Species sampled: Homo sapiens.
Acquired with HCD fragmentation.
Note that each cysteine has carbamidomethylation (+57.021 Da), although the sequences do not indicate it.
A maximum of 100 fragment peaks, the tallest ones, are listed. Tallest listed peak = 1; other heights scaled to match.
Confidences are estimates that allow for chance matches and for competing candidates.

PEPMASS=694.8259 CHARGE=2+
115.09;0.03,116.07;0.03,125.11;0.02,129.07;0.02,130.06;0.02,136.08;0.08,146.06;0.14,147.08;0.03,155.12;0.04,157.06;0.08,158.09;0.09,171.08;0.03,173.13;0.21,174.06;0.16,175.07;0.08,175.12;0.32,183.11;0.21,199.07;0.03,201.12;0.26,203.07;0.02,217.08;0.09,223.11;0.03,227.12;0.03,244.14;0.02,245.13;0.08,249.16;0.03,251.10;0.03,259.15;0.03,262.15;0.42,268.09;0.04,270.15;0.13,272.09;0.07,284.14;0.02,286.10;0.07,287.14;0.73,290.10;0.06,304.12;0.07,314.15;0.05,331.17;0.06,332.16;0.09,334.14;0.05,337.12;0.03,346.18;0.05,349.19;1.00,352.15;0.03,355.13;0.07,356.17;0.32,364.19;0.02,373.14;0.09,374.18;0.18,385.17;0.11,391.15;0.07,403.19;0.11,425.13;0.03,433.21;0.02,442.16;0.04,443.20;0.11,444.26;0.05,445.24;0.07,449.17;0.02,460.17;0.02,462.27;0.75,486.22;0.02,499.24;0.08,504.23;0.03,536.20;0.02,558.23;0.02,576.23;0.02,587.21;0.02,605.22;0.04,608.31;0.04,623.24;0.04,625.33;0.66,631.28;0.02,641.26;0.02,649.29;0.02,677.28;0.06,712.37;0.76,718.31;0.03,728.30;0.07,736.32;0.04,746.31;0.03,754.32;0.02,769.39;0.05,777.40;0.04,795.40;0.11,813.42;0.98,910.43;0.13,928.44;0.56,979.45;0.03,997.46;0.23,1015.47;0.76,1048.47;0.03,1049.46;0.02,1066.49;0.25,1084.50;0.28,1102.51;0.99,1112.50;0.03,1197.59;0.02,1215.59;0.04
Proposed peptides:
* (ac)-MISSDTSYLSSR (confidence 99%)
Molecular formula: C57H93N15O23S
Precursor mass error: +6.0 ppm
Matched intensity: 87%
Organism: Homo sapiens
Fragment matches:
349.19: y(3)
1102.51: y(10)
813.42: y(7)
1015.47: y(9)
712.37: y(6)
462.27: y(4)
287.14: b(2)
625.33: y(5)
928.44: y(8)
262.15: y(2)
356.17: b(3)-18
175.12: y(1)
1084.50: y(10)-18
201.12: IS internal
997.46: y(9)-18
183.11: IS-18 internal
173.13: IS-28 internal
374.18: b(3)
174.06: b(1)
146.06: a(1)
910.43: y(8)-18
443.20: b(4)-18
403.19: ISSD internal
795.40: y(7)-18
332.16: y(3)-17
158.09: y(1)-17
217.08: DT internal
499.24: y(9)-18^2+
175.07: SS internal
136.08: Y immonium
245.13: y(2)-17
157.06: SS-18 internal
304.12: SDT internal
391.15: SSDT internal
286.10: SDT-18 internal
445.24: y(4)-17
272.09: SSD-18 internal
677.28: b(6)
290.10: SSD internal
331.17: y(3)-18
444.26: y(4)-18
346.18: a(3)
334.14: TSY-18 internal
608.31: y(5)-17
1215.59: y(11)
147.08: SS-28 internal
251.10: SY internal
199.07: DT-18 internal
223.11: SY-28 internal
259.15: a(2)
746.31: b(7)-18
352.15: TSY internal
558.23: b(5)-18
203.07: SD internal
649.29: a(6)
364.19: SYL internal
1197.59: y(11)-18
244.14: y(2)-18